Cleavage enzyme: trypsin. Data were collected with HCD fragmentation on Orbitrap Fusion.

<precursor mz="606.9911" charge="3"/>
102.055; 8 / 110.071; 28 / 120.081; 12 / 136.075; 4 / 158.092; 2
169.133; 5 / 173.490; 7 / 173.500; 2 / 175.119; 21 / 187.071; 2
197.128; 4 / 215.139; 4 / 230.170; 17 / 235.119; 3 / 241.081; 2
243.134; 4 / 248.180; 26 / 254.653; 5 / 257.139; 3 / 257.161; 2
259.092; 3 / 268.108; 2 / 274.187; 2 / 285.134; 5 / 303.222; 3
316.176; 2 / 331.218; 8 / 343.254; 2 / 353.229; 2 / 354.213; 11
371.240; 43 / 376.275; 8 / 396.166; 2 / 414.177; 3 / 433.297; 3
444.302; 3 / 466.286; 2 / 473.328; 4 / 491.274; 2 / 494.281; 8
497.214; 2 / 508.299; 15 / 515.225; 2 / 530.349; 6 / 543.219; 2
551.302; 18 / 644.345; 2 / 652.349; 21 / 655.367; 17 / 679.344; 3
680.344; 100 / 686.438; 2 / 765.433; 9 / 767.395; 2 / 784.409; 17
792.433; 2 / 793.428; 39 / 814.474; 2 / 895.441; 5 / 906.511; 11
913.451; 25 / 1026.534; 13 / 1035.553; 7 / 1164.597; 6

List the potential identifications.
[TMT6plex]-TYGEILEEFHPVR
How sure: almost certain

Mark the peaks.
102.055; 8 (Imm-E) / 110.071; 28 (Imm-H) / 120.081; 12 (Imm-F) / 136.075; 4 (Imm-Y) / 158.092; 2 (y1-NH3)
169.133; 5 (internal-PV-CO) / 173.490; 7 (none) / 173.500; 2 (none) / 175.119; 21 (y1) / 187.071; 2 (internal-GE)
197.128; 4 (internal-PV) / 215.139; 4 (internal-EI-CO) / 230.170; 17 (intact tag) / 235.119; 3 (internal-HP) / 241.081; 2 (internal-EE-H2O)
243.134; 4 (internal-EI) / 248.180; 26 (none) / 254.653; 5 (y4++) / 257.139; 3 (internal-FH-CO) / 257.161; 2 (y2-NH3)
259.092; 3 (internal-EE) / 268.108; 2 (none) / 274.187; 2 (y2) / 285.134; 5 (internal-FH) / 303.222; 3 (a1)
316.176; 2 (none) / 331.218; 8 (b1) / 343.254; 2 (none) / 353.229; 2 (y3-H2O) / 354.213; 11 (y3-NH3)
371.240; 43 (y3) / 376.275; 8 (none) / 396.166; 2 (internal-EFH-H2O) / 414.177; 3 (internal-EFH) / 433.297; 3 (none)
444.302; 3 (none) / 466.286; 2 (a2) / 473.328; 4 (none) / 491.274; 2 (y4-NH3) / 494.281; 8 (b2)
497.214; 2 (none) / 508.299; 15 (y4) / 515.225; 2 (none) / 530.349; 6 (none) / 543.219; 2 (internal-EEFH)
551.302; 18 (b3) / 644.345; 2 (none) / 652.349; 21 (a4) / 655.367; 17 (y5) / 679.344; 3 (none)
680.344; 100 (b4) / 686.438; 2 (none) / 765.433; 9 (a5) / 767.395; 2 (none) / 784.409; 17 (y6)
792.433; 2 (none) / 793.428; 39 (b5) / 814.474; 2 (none) / 895.441; 5 (y7-H2O) / 906.511; 11 (b6)
913.451; 25 (y7) / 1026.534; 13 (y8) / 1035.553; 7 (b7) / 1164.597; 6 (b8)

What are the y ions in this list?
y1, y2, y3, y4, y5, y6, y7 and y8.